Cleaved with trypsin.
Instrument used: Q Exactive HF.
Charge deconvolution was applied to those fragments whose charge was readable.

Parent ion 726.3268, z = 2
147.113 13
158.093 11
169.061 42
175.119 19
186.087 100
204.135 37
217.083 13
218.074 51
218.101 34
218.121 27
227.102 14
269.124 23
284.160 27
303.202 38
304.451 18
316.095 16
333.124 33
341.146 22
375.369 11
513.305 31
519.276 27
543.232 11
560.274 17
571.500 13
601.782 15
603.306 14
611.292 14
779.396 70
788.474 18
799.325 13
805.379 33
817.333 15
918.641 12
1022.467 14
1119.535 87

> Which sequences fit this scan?
GQM[+15.9949]PENPYSEVGK (99%)

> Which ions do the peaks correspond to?
y(1)+ = 147.113, a(2)+ = 158.093, b(2)-NH3+ = 169.061, b(2)+ = 186.087, y(2)+ = 204.135, int(SE) = 217.083, int(PE) = 227.102, b(3)-CH4SO+ = 269.124, y(3)+ = 303.202, b(3)-NH3+ = 316.095, b(3)+ = 333.124, int(PEN) = 341.146, y(5)+ = 519.276, y(10)++ = 560.274, y(7)+ = 779.396, y(10)+ = 1119.535

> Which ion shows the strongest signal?
The peak at m/z 186.087 is b(2)+: the first 2 residues (GQ), charge 1+.